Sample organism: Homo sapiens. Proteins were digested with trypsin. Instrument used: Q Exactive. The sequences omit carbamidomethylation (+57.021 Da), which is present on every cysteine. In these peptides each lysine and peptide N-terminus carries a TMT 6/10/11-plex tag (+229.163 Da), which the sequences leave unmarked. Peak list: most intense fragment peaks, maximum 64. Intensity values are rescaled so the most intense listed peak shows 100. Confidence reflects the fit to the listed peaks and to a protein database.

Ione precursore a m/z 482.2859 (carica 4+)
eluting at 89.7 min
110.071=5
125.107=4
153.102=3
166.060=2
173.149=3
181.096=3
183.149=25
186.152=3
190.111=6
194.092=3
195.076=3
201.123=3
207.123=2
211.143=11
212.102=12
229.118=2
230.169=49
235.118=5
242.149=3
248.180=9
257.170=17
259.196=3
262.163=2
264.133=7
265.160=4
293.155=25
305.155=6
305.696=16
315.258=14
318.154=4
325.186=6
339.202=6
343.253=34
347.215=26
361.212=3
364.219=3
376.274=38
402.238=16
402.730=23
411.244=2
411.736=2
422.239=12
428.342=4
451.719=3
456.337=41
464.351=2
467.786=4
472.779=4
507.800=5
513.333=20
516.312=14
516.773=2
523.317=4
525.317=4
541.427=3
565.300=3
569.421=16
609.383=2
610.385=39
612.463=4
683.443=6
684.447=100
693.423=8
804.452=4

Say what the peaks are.
110.07,H immonium
183.15,internal IP-CO
201.12,internal LD-CO
207.12,internal PH-CO
211.14,internal IP
229.12,internal LD
230.17,tag ion
235.12,internal PH
242.15,internal LQ
257.17,y2^2
305.70,y3^2
315.26,a1
339.20,internal PLQ
343.25,b1
347.22,y4-H3PO4^2
376.27,y1
411.24,y5-H3PO4^2
428.34,a2
451.72,y5-NH3^2
456.34,b2
467.79,y6-H3PO4^2
513.33,y2
516.31,y7-H3PO4^2
516.77,y6^2
541.43,a3
565.30,y7^2
569.42,b3
610.39,y3
684.45,b4
693.42,y4-H3PO4

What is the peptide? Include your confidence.
LLLDIPLQT(+79.97)PHK 99%

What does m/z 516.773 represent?
For m/z 516.773, the assignment is y6^2: the last 6 residues (LQTPHK), charge 2+.

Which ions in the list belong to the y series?
y1, y2, y3, y6 and y7.